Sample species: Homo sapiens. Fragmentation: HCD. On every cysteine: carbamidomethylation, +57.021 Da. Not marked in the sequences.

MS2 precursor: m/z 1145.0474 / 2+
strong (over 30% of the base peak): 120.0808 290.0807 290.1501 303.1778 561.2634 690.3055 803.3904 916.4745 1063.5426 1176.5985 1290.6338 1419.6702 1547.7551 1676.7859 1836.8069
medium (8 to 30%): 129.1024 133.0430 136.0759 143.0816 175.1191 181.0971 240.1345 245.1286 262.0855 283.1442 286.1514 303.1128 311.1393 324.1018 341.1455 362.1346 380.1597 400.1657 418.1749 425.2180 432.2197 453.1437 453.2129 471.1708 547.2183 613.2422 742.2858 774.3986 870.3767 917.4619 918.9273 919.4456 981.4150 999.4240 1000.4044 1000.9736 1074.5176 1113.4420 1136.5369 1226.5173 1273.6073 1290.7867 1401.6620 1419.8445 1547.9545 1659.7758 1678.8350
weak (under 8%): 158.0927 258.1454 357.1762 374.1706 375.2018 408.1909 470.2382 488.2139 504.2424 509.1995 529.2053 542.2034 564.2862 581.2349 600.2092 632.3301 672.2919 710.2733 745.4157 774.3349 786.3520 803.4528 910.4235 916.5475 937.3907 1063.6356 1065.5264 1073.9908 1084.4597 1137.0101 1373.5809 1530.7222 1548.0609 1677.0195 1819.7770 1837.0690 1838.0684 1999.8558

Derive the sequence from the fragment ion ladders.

Precursor (2+) at m/z 1145.0474: neutral mass 2288.080 Da.

Take water plus a proton (19.018) as the start and read the y series from the C-terminus:
y1 175.1191: +156.1013 = R
y2 303.1778: +128.0587 = Q
y3 432.2197: +129.0419 = E
y4 561.2634: +129.0437 = E
y5 690.3055: +129.0421 = E
y6 803.3904: +113.0849 = L/I
y7 916.4745: +113.0841 = L/I
y8 1063.5426: +147.0681 = F
Remaining mass between the last y ion and MH+: 1225.54 = an unread stretch

b fragments, read from the N-terminus, starting with one proton (1.007):
b2 143.0816: +142.0743 = perhaps A + A
b3 290.1501: +147.0685 = F
b4 453.2129: +163.0628 = Y
b5 613.2422: +160.0293 = C(+57.02)
b6 742.2858: +129.0436 = E
b7 870.3767: +128.0909 = K
b8 999.4240: +129.0473 = E

From b 999.4240, y 1063.5426 and the neutral mass: 227.13 = possibly A + R, or L/I + N, or Q + V

These singly charged ions give only part of the sequence: [gap 142.0743]FYCEKE[gap 227.13]FLLEEEQR. L = Leu or Ile.

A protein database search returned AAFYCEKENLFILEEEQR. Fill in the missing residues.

142.0743: AA, 142.074 by calculation
227.13: NL, 227.127 by calculation
The whole peptide comes to 2288.078 Da, against 2288.080 measured.

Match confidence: 99%
Explained peaks: 290.1501 is b3, 120.0808 is immonium F, 1063.5426 is y8, 803.3904 is y6, 916.4745 is y7, 303.1778 is y2, 561.2634 is y4, 690.3055 is y5, 290.0807 is internal CE, 175.1191 is y1, 136.0759 is immonium Y, 425.2180 is a4, 432.2197 is y3, 283.1442 is internal FY-CO, 324.1018 is internal YC, 418.1749 is internal CEK, 453.2129 is b4, 999.4240 is b8, 240.1345 is internal EK-H2O, 311.1393 is internal FY, 453.1437 is internal YCE, 471.1708 is internal FYC, 981.4150 is b8-H2O, 1136.5369 is prec-NH3++, 143.0816 is b2, 547.2183 is internal CEKE, 742.2858 is b6, 286.1514 is y2-NH3, 613.2422 is b5, 133.0430 is immonium C(cam), 870.3767 is b7, 262.0855 is internal CE-CO, 400.1657 is internal CEK-H2O, 672.2919 is y5-H2O, 258.1454 is internal EK, 542.2034 is internal AFYC, 375.2018 is internal NLF, 581.2349 is internal YCEK, 600.2092 is internal FYCE, 504.2424 is internal ENLF, 357.1762 is internal ENL, 910.4235 is y14-NH3++, 158.0927 is y1-NH3